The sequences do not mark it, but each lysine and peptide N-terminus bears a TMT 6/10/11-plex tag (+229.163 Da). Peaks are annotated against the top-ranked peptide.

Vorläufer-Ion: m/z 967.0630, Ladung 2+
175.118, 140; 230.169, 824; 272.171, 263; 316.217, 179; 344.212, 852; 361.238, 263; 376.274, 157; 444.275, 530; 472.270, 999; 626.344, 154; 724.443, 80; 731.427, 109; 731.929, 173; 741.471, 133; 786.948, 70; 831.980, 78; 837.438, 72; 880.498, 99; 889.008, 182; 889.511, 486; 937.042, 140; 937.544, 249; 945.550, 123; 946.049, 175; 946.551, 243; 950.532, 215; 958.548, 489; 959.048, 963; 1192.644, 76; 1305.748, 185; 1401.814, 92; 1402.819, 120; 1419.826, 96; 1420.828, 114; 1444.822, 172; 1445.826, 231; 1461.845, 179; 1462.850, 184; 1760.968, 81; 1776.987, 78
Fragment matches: y1 +R = 175.118, y2 +P = 272.171, y6 = 741.471, y13 = 1461.845, y13²⁺ = 731.427, b1 +N = 344.212, b2 +Q = 472.270, b4 +PG = 626.344, b6 +PN = 837.438, b9 +LLE = 1192.644, y6-NH3 = 724.443, y13-NH3 = 1444.822, y14-NH3²⁺ = 786.948, a1 = 316.217, a2 = 444.275, precursor-NH3²⁺ = 958.548, cleaved tag = 230.169, y13²⁺ isotope = 731.929, precursor-NH3²⁺ isotope = 959.048, y13-NH3 isotope = 1445.826, y13 isotope = 1462.850
Rank 1: NQPGPNLLETVLRPR - high
Calculated mass: 1932.1108 Da
Mass error: +0.3 ppm
Observed mass: 1932.111 Da

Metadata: Taxon: Drosophila melanogaster. Conditions of this sample: run type: fraction series; strain: w1118; material: thorax (skeletal muscle), male; mixed conditions: age 1 week and 8 weeks; fraction: 4. Proteins were subjected to digestion with trypsin. Tandem mass spectra were obtained on Orbitrap Fusion by means of HCD fragmentation.